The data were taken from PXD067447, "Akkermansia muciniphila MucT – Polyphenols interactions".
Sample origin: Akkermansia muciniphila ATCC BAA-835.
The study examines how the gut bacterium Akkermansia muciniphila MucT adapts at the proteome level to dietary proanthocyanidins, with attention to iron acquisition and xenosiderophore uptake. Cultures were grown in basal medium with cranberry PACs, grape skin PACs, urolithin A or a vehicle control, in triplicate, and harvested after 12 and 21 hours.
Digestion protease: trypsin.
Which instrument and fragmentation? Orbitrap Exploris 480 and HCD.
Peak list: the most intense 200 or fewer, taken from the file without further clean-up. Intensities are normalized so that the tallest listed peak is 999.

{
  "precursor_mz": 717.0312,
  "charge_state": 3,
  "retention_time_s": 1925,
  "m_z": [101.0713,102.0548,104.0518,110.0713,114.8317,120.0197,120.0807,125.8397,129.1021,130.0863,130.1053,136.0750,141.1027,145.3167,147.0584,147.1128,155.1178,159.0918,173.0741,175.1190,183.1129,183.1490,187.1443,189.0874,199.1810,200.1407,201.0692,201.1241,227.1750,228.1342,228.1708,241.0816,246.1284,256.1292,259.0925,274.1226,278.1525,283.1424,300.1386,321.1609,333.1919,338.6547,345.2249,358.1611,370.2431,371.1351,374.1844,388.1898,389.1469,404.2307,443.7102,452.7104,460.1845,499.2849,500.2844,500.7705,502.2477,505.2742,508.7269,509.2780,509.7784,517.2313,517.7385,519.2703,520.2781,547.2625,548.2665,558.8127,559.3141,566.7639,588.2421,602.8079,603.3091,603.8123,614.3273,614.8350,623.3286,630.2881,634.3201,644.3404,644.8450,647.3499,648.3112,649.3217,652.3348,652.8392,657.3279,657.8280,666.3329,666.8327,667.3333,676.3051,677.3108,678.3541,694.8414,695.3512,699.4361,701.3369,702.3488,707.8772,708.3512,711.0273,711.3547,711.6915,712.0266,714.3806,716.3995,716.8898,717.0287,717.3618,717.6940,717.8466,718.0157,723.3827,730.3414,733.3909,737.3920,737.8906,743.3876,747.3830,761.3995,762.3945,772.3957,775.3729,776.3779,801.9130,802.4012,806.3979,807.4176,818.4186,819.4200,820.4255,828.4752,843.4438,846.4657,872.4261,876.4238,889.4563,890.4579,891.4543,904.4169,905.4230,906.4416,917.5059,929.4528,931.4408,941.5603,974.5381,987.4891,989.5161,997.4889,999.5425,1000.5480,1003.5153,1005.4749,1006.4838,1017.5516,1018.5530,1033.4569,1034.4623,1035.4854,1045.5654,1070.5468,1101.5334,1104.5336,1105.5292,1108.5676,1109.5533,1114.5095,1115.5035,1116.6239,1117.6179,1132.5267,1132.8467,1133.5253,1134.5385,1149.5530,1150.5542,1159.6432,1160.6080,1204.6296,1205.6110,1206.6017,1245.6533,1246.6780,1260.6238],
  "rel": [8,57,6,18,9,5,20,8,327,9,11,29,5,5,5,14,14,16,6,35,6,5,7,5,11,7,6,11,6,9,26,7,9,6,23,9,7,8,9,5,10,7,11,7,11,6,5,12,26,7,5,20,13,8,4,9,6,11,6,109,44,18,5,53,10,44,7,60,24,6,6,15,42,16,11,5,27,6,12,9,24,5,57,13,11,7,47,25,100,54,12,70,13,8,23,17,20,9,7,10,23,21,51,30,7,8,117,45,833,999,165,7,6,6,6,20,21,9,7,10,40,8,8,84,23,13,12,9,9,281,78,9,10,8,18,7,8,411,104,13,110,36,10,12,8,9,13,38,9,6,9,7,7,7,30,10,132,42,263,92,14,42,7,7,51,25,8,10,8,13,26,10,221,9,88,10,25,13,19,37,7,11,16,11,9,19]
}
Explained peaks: y1 +R = 175.1190, y3 +GI = 345.2249, y4 +C[+71.0371] = 519.2703, y5 +E = 648.3112, y6 +L = 761.3995, y7 +G = 818.4186, y8 +A = 889.4563, y9 +K = 1017.5516, y9(2+) = 509.2780, y10 +V = 1116.6239, y10(2+) = 558.8127, y11 +E = 1245.6533, y11(2+) = 623.3286, y13(2+) +VE = 737.3920, y14(2+) +E = 801.9130, b4 = 547.2625, b5 +E = 676.3051, b5(2+) = 338.6547, b6 +V = 775.3729, b6(2+) = 388.1898, b7 +E = 904.4169, b7(2+) = 452.7104, b8 +E = 1033.4569, b8(2+) = 517.2313, b9 +V = 1132.5267, b9(2+) = 566.7639, b10 +K = 1260.6238, b11(2+) +A = 666.3329, b12(2+) +G = 694.8414, b16(2+) = 931.4408, y4-NH3 = 502.2477, y6-H2O = 743.3876, y8-NH3 = 872.4261, y9-H2O = 999.5425, y9-NH3(2+) = 500.7705, y11-H2O(2+) = 614.3273, b7-H2O(2+) = 443.7102, b9-H2O = 1114.5095, b9-NH3 = 1115.5035, b11-H2O(2+) = 657.3279, a6 = 747.3830, a7 = 876.4238, a9 = 1104.5336, parent-H2O(3+) = 711.0273, parent-NH3(3+) = 711.3547, parent(3+) = 717.0287, KA internal = 200.1407, VK internal = 228.1708, EE-H2O internal = 241.0816, EE internal = 259.0925, EVE internal = 358.1611, KAGL internal = 370.2431, imm. Q = 101.0713, imm. E = 102.0548, imm. F = 120.0807, y9(2+) 13C = 509.7784, y4 13C = 520.2781, b4 13C = 548.2665, y10(2+) 13C = 559.3141, b11-H2O(2+) 13C = 657.8280, b11(2+) 13C = 666.8327, b11(2+) 13C2 = 667.3333, b5 13C = 677.3108, parent-NH3(3+) 13C = 711.6915, parent-NH3(3+) 13C2 = 712.0266, parent(3+) 13C = 717.3618, parent(3+) 13C2 = 717.6940, y13(2+) 13C = 737.8906, b6 13C = 776.3779, y7 13C = 819.4200, y7 13C2 = 820.4255, y8 13C = 890.4579, y8 13C2 = 891.4543, b7 13C = 905.4230, y9-H2O 13C = 1000.5480, y9 13C = 1018.5530, b8 13C = 1034.4623, a9 13C = 1105.5292, y10 13C = 1117.6179, b9 13C = 1133.5253, b9 13C2 = 1134.5385
Sequence: RFQDEVEEVKAGLEC[+71.0371]GIR
Assignment confidence: 90%
Modifications: propionamide on C15
Elemental formula: C91H149N27O31S
Calculated monoisotopic mass: 2148.0634 Da
Precursor mass error: +3.9 ppm
Backbone bonds with an ion: 14 of 17
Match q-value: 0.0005
Protein match: Translation initiation factor IF-2 (infB, B2UQQ3)
Location: 641-658
Protein's organism: Akkermansia muciniphila
Residues the ladder does not order: R1-D4